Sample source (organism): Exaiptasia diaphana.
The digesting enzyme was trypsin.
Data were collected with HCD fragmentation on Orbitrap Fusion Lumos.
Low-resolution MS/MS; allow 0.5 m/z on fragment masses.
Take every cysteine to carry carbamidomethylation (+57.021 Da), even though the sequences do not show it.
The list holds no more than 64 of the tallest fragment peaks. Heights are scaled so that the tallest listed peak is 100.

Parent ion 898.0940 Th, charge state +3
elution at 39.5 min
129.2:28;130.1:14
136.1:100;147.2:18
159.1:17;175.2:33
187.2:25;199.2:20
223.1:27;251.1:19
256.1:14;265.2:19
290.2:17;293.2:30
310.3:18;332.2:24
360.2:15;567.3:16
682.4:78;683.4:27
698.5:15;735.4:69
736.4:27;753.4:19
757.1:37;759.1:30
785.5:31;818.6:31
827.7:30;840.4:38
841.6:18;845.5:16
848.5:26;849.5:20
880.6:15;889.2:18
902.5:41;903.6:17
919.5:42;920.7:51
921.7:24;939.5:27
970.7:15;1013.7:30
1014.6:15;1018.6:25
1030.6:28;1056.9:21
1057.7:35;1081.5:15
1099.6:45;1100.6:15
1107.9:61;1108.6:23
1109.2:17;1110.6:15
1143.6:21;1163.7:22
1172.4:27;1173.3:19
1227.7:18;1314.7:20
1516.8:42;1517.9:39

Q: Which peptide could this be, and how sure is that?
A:
  VSYETSSVSVHPGQSEVAIGSATEDR, probability 99%

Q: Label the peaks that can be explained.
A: 136.1 imm(Y) | 159.1 a2 | 175.2 y1 | 187.2 b2 | 290.2 y2 | 332.2 b3-H2O | 735.4 y7 | 759.1 y15++ | 818.6 y16-H2O++ | 827.7 y16++ | 848.5 y8 | 902.5 y9-NH3 | 903.6 y9-NH3 isotope | 919.5 y9 | 920.7 y18++ | 1013.7 y20++ | 1018.6 y10 | 1056.9 y21++ | 1107.9 y22++ | 1172.4 y23++ | 1516.8 y15 | 1517.9 y15 isotope

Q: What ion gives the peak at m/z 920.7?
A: The ion y18++ gives the peak at m/z 920.7; it corresponds to the last 18 residues (SVHPGQSEVAIGSATEDR), charge 2+.

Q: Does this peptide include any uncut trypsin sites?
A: Count: 0.

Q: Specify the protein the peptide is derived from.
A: Actin-interacting protein 1 (A0A913X0L7), residues 443 to 468.